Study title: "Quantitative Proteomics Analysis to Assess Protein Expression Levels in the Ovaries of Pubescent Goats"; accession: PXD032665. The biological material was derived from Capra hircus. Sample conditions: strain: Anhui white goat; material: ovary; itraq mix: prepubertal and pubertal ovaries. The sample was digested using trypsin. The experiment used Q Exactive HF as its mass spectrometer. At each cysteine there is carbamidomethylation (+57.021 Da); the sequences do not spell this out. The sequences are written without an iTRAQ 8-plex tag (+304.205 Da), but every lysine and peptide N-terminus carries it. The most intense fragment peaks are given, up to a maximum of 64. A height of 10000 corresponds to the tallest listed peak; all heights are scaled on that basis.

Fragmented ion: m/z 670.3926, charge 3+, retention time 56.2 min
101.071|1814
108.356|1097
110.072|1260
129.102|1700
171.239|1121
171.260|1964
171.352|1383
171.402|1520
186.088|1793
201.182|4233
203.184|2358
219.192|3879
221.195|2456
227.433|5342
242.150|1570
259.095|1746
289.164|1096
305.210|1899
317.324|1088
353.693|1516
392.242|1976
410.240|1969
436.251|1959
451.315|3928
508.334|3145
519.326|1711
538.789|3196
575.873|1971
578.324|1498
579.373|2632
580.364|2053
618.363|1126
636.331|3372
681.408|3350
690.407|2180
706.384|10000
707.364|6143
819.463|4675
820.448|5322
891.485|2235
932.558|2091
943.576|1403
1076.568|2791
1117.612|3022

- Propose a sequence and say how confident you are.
  MAEAIAQGLIQAGK - near certain

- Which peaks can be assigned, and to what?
  Imm-Q 101.071, tag ion 305.210, b1 436.251, y1 451.315, y2 508.334, y3 579.373, b3 636.331, y4-NH3 690.407, b4 707.364, b5 820.448, b6 891.485, b8 1076.568

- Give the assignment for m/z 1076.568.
  The signal at m/z 1076.568 corresponds to b8, namely the first 8 residues (MAEAIAQG), charge 1+.

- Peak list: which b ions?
  b1, b3, b4, b5, b6 and b8.

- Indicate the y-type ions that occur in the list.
  y1, y2 and y3.

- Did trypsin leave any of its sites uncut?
  No.